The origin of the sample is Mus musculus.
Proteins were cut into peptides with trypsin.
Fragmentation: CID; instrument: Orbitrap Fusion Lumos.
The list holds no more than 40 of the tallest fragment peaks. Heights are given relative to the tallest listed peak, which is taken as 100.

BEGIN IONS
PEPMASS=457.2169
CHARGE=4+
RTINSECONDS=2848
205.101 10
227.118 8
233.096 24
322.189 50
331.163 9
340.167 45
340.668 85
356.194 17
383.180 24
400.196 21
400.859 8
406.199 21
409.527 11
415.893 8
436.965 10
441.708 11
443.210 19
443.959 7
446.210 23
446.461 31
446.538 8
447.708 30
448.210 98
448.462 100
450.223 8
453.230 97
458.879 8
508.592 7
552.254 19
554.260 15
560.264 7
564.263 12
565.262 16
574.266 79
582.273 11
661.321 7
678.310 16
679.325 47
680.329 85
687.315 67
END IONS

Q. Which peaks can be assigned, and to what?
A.
322.189,y2
453.230,y3
227.118,y3++
582.273,y4
679.325,y5
340.167,y5++
560.264,y13+++
450.223,b7++
574.266,b9++
383.180,b9+++
687.315,b11++
564.263,y4-H2O
441.708,b7-NH3++
565.262,b9-H2O++
678.310,b11-H2O++

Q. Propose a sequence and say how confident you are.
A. FDRLETHM[+15.9949]TPEMFR (0.99)

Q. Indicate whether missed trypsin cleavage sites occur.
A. Uncut after R3; total 1.

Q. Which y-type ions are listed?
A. y2, y3, y4, y5 and y13.